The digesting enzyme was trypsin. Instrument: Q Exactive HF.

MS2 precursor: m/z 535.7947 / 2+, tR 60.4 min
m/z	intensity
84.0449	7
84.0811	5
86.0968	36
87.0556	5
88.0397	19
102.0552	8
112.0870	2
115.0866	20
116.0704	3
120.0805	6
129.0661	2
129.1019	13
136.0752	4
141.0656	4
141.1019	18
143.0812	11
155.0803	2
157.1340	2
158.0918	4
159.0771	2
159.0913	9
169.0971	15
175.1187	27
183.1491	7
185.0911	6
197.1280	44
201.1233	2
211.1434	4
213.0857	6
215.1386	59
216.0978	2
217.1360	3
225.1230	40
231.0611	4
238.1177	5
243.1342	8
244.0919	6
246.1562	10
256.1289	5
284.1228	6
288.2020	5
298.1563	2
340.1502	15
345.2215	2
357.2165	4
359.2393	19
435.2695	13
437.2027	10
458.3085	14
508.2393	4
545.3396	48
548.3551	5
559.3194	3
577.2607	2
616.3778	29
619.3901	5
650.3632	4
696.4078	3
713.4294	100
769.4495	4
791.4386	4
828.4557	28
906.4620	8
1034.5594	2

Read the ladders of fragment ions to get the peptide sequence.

The precursor is at m/z 535.7947, its charge is 2+, and its neutral mass is 1069.575 Da.

y-ion series, C-terminus onward, starting at 19.018 (water plus a proton):
y1 175.1187: +156.1009 = R
y2 246.1562: +71.0375 = A
y3 359.2393: +113.0831 = L/I
y4 458.3085: +99.0692 = V
y5 545.3396: +87.0311 = S
y6 616.3778: +71.0382 = A
y7 713.4294: +97.0516 = P
y8 828.4557: +115.0263 = D
Difference between MH+ and the last y ion: 242.13 = a gap that fits E + L/I, or K + N (order open)

The steps fix [242.13 Da]DPASVLAR, where a mass stands for residues that they leave open. Read L as L or I.

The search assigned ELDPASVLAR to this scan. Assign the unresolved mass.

242.13 Da is EL, whose residues add up to 242.127.
Whole peptide: calculated 1069.577 Da, measured 1069.575.

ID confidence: secure, 99%
Annotated peaks:
- 175.1187: y(1)
- 246.1562: y(2)
- 359.2393: y(3)
- 458.3085: y(4)
- 545.3396: y(5)
- 616.3778: y(6)
- 713.4294: y(7)
- 357.2165: y(7)(2+)
- 828.4557: y(8)
- 243.1342: b(2)
- 158.0918: y(1)-NH3
- 696.4078: y(7)-NH3
- 225.1230: b(2)-H2O
- 340.1502: b(3)-H2O
- 437.2027: b(4)-H2O
- 508.2393: b(5)-H2O
- 102.0552: a(1)
- 215.1386: a(2)
- 141.0656: int. AS-H2O
- 141.1019: int. PA-CO
- 159.0771: int. AS
- 169.0971: int. PA
- 185.0911: int. DP-CO
- 213.0857: int. DP
- 238.1177: int. PAS-H2O
- 256.1289: int. PAS
- 284.1228: int. DPA
- 84.0449: imm E-H2O
- 86.0968: imm L/I
- 88.0397: imm D
- 112.0870: imm R-NH3
Apparently also in the isolation window: AANEWKDGDALFLR (3+, m/z 535.94): b(2) 143.0812, y(2) 288.2020, y(3) 435.2695, y(4) 548.3551, y(5) 619.3901, y(7) 791.4386, y(8) 906.4620, y(9) 1034.5594